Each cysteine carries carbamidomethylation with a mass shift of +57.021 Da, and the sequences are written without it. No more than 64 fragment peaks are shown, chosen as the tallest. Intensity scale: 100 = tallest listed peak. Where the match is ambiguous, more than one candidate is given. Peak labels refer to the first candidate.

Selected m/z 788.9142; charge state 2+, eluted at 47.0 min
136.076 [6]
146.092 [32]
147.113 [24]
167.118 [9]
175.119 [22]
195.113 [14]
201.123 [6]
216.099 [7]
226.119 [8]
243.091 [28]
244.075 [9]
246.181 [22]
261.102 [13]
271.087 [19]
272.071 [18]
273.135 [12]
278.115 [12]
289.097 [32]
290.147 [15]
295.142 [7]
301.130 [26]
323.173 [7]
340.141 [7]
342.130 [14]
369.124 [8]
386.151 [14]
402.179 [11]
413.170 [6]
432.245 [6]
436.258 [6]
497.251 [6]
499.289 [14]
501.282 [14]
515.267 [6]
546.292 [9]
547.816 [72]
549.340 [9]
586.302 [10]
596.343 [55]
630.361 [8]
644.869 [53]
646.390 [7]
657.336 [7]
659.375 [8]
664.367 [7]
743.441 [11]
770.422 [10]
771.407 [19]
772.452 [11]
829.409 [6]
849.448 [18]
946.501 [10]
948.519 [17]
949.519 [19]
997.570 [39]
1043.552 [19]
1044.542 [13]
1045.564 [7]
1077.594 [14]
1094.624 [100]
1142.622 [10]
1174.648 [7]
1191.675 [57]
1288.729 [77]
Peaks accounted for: 147.113: y1, 246.181: y2, 432.245: y4, 546.292: y5, 659.375: y6, 772.452: y7, 997.570: y9, 499.289: y9++, 1094.624: y10, 547.816: y10++, 1191.675: y11, 596.343: y11++, 1288.729: y12, 644.869: y12++, 289.097: b2, 386.151: b3, 1077.594: y10-NH3, 1174.648: y11-NH3, 271.087: b2-H2O, 272.071: b2-NH3, 369.124: b3-NH3, 261.102: a2, 167.118: internal PP-CO, 195.113: internal PP, 226.119: internal PQ, 323.173: internal PPQ, 436.258: internal PPQL, 549.340: internal PPQLL, 630.361: internal PPPPQL, 646.390: internal PPPQLL
Sequence: QCPPPPQLLNGEVK, 99%
Mods: only the fixed ones | Molecular formula: C69H113N19O21S | Calculated mass: 1575.8079 Da | Error: +3.8 ppm | Bond coverage: 10 of 13 | Observed mass: 1575.814 Da

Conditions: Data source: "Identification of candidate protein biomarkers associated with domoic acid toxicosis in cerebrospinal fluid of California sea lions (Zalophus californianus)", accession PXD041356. Material from Zalophus californianus was analysed. Proteolytic enzyme: trypsin. Acquisition was done on Orbitrap Fusion Lumos.